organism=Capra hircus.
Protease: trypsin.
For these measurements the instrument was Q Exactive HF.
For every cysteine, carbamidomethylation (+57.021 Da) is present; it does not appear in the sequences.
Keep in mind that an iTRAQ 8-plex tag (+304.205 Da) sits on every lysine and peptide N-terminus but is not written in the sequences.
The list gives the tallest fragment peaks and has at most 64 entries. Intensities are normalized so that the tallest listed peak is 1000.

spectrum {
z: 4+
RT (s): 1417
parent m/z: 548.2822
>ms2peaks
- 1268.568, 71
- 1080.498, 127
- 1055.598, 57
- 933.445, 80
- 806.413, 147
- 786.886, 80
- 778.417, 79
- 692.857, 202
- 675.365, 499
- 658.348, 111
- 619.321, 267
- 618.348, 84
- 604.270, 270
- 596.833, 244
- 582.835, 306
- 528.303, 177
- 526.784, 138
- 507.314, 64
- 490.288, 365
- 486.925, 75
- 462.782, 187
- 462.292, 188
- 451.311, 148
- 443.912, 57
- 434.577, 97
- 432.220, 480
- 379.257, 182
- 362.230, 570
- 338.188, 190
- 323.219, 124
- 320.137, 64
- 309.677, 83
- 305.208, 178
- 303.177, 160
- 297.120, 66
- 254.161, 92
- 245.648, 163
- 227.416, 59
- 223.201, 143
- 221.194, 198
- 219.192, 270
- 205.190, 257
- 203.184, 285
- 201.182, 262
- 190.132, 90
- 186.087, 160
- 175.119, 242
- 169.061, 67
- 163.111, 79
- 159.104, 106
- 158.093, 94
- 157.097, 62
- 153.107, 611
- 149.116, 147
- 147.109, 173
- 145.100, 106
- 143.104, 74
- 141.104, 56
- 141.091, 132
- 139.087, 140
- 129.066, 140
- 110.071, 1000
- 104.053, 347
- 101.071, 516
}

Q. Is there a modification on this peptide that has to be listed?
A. Yes. To be listed: oxidation on M5.

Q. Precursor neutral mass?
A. Neutral mass = 4 × (m/z − 1.00728) = 2189.100 Da.

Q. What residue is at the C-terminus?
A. That is arginine (R).

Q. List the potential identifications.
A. GQQGM[Oxidation]FGQKGDEGAR
Conf.: 0.99
Also possible: none in contention

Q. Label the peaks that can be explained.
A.
101.07 imm Q
104.05 imm M
158.09 y1-NH3+
175.12 y1+
303.18 y3+
362.23 b1+
432.22 y4+
462.29 a2+
490.29 b2+
604.27 y6+
618.35 b3+
658.35 b4-NH3+
675.37 b4+
786.89 y12++

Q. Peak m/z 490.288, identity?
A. m/z 490.288 is assigned as b2+, that is, the first 2 residues (GQ), charge 1+.

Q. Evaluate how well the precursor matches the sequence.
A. Calculated m/z: 548.2850; error: -5.1 ppm.

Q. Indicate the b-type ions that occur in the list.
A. b1, b2, b3 and b4.

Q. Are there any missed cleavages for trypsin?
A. Yes, 1; the enzyme did not cut after K9.